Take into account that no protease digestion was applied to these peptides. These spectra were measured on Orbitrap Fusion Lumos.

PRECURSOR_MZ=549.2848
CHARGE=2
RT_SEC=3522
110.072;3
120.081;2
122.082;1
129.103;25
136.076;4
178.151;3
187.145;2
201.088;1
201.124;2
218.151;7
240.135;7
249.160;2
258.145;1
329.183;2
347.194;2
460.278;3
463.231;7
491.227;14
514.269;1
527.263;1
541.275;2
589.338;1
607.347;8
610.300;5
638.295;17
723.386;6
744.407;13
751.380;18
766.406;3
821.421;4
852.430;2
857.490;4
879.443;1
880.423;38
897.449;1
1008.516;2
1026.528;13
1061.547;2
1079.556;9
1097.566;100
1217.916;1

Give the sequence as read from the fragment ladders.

The neutral mass is 1096.555 Da for the 2+ precursor at m/z 549.2848.

y series, read from the C-terminus, beginning at water plus a proton (19.018):
y2 218.151: +199.133 = maybe A + K; order not shown
y3 347.194: +129.043 = E
y4 460.278: +113.084 = L/I
y5 607.347: +147.069 = F
y6 744.407: +137.060 = H
y7 857.490: +113.083 = L/I
MH+ exceeds the last y ion by 240.07, corresponding to maybe C + H; order not shown

b ladder, read from the N-terminal end, beginning with a proton (1.007):
b? 491.227: +490.220 = a gap that this step does not resolve
b? 638.295: +147.068 = F
b? 751.380: +113.085 = L/I
b? 880.423: +129.043 = E
b? 1008.516: +128.093 = K
Final b -> MH+ less water: 71.04 = A

Reading, N- to C-terminus: (240.07 Da)LHFLEKA (unresolved stretches are given as masses). Read L as L or I.

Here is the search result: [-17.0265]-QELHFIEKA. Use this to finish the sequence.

240.07: [-17.0265]-QE, 240.075 by calculation
The peptide's calculated mass is 1096.555 Da.

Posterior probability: 99%
Fragment annotation: 110.072 Imm-H; 120.081 Imm-F; 201.124 y2-NH3; 218.151 y2; 329.183 y3-H2O; 347.194 y3; 460.278 y4; 463.231 a4; 491.227 b4; 527.263 int(ELHF); 589.338 y5-H2O; 607.347 y5; 610.300 a5; 638.295 b5; 723.386 a6; 744.407 y6; 751.380 b6; 852.430 a7; 857.490 y7; 880.423 b7; 1008.516 b8; 1097.566 precursor